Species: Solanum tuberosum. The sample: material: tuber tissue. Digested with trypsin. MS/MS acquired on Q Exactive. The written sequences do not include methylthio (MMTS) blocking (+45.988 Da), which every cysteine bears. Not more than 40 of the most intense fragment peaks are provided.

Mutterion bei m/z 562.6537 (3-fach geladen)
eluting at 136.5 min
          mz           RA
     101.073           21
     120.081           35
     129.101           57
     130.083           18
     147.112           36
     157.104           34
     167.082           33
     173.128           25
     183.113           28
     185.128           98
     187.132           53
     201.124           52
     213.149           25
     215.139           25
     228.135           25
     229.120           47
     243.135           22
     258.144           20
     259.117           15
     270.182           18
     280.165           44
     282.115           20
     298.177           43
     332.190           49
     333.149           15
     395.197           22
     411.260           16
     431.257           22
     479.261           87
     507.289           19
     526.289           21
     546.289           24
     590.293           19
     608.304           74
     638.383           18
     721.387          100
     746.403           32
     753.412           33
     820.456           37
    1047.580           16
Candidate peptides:
- IDPSILGGLVIEFGQK (99%)
Mass error: -0.4 ppm; Cleavages seen: 10 of 15; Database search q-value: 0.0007; Observed mass: 1684.939 Da; Order not shown by the fragments: I1-D2, P3-I5, G14-Q15
Labelled peaks:
  120.081 imm. F
  129.101 y1-18
  147.112 y1
  201.124 a2
  215.139 IE-28 internal
  228.135 LGG internal
  229.120 b2
  243.135 IE internal
  258.144 y2-17
  270.182 GLV internal
  298.177 a3
  332.190 y3
  395.197 b4-18
  411.260 PSIL internal
  479.261 y4
  526.289 b5
  590.293 y5-18
  608.304 y5
  721.387 y6
  753.412 b8
  820.456 y7
  1047.580 y10